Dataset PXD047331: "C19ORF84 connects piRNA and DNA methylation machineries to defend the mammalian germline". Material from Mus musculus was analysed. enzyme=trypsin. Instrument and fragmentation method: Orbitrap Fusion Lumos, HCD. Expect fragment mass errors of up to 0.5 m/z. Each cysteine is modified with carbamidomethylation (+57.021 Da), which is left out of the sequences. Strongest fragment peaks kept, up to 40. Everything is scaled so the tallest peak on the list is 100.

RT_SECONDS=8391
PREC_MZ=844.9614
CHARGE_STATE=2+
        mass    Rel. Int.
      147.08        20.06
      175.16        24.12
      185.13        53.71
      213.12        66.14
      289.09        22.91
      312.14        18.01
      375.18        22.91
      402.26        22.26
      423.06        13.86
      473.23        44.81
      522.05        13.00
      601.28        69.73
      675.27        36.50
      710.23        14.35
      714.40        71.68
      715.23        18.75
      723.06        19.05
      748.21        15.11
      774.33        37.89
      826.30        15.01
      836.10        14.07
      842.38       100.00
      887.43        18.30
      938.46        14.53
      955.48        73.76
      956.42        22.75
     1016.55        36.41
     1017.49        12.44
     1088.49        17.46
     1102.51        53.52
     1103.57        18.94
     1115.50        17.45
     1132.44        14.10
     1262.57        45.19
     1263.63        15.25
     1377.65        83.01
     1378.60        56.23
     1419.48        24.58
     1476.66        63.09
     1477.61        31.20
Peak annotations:
ion	m/z
y1 +R	175.16
y2 +N	289.09
y3 +L	402.26
y4 +A	473.23
y5 +Q	601.28
y6 +L	714.40
y7 +Q	842.38
y8 +L	955.48
y9 +F	1102.51
y10 +C	1262.57
y11 +D	1377.65
y12 +V	1476.66
b2 +LV	213.12
b3 +V	312.14
b9	1088.49
y8-NH3	938.46
a2	185.13
p-H2O(2+)	836.10
y6 iso1	715.23
y8 iso1	956.42
y9 iso1	1103.57
y10 iso1	1263.63
y11 iso1	1378.60
y12 iso1	1477.61
Call: LVVDCFLQLQALNR, near certain
Molecular formula: C75H125N21O21S | Precursor mass error: +0.2 ppm | Backbone bonds with an ion: 12 of 13 | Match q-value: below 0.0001 | Protein's organism: Mus musculus | Measured neutral mass: 1687.908 Da | Order taken from the database: L1-V2